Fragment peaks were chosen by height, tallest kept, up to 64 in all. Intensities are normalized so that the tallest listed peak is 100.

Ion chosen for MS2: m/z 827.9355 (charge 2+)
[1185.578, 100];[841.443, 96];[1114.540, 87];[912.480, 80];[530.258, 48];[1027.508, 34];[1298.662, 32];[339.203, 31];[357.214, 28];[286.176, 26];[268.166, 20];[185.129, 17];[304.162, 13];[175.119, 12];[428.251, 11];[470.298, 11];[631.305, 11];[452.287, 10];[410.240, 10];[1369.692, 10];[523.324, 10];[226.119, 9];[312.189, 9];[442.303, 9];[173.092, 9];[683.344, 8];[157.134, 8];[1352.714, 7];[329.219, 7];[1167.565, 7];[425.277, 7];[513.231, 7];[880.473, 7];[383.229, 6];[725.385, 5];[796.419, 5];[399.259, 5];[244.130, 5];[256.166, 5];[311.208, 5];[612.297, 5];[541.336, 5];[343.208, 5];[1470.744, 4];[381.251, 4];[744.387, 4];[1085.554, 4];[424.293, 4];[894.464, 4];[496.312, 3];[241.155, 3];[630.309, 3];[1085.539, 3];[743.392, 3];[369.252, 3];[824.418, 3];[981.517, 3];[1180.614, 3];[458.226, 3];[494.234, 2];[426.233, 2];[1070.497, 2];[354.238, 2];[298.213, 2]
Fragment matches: 157.134 a2 | 173.092 internal AT | 175.119 y1 | 185.129 b2 | 226.119 internal ATA-H2O | 244.130 internal ATA | 256.166 internal ALA | 268.166 b3-H2O | 286.176 b3 | 304.162 y2 | 329.219 a4 | 339.203 b4-H2O | 357.214 b4 | 383.229 internal APLT | 442.303 a5 | 452.287 b5-H2O | 470.298 b5 | 513.231 y4-NH3 | 523.324 b6-H2O | 530.258 y4 | 541.336 b6 | 631.305 y5 | 725.385 b8-H2O | 743.392 b8 | 744.387 y6 | 796.419 b9-H2O | 824.418 y7-NH3 | 841.443 y7 | 894.464 y8-H2O | 912.480 y8 | 1027.508 y9 | 1114.540 y10 | 1167.565 y11-H2O | 1185.578 y11 | 1298.662 y12 | 1369.692 y13 | 1470.744 y14
Assignment: LATALASDAPLTPEER
Confidence: almost certain, 99%
PTMs: none; Molecular formula: C71H119N19O26; Mass error: -0.6 ppm; Share of listed intensity explained: 86%; Bonds covered: 13 of 15; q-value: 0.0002; Protein: Preprotein translocase subunit SecA (SRIMR7_19080, A0ABY3Z1X5); Position in protein: 293-308; Order not fixed by the main ion series: L1-A2, P13-E14

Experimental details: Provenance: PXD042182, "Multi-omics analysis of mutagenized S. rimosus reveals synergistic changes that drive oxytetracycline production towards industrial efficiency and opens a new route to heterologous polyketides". The sample is from Streptomyces rimosus subsp. rimosus. Recorded for this sample: material: cells. Proteolysis was carried out with trypsin. Measured on Q Exactive HF. Where isotope peaks gave a fragment's charge, it was converted to its singly charged m/z.